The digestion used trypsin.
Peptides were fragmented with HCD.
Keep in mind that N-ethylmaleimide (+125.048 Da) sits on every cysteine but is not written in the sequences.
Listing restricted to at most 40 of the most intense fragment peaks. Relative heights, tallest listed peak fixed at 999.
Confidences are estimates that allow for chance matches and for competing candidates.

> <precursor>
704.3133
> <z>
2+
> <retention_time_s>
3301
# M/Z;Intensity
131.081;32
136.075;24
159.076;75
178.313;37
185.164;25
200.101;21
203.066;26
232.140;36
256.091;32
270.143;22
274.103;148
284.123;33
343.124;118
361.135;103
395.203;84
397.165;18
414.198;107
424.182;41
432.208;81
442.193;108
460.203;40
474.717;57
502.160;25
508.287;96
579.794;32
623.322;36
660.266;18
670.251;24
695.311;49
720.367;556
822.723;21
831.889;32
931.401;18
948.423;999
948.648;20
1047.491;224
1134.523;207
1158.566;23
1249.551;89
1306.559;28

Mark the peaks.
- 232.14: y2+
- 395.20: y3+
- 508.29: y4+
- 720.37: y6+
- 948.42: y7+
- 474.72: y7++
- 1047.49: y8+
- 1134.52: y9+
- 1249.55: y10+
- 159.08: b2+
- 274.10: b3+
- 361.14: b4+
- 460.20: b5+
- 931.40: y7-NH3+
- 256.09: b3-H2O+
- 343.12: b4-H2O+
- 442.19: b5-H2O+
- 670.25: b6-H2O+
- 131.08: a2+
- 432.21: a5+
- 695.31: prec-H2O++
- 203.07: DS internal
- 136.08: imm Y

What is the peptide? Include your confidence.
  TGDSVCPDIYGR (99%)

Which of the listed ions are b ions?
b2, b3, b4 and b5.

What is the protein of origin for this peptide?
Proteophosphoglycan ppg4 (Rt10032_c13g5014, A0A511KKV1, Rhodotorula toruloides), residues 925 to 936; the same sequence is also encoded elsewhere (other genes: 1).

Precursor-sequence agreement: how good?
Using the theoretical m/z of 704.3141, one obtains an error of -1.1 ppm.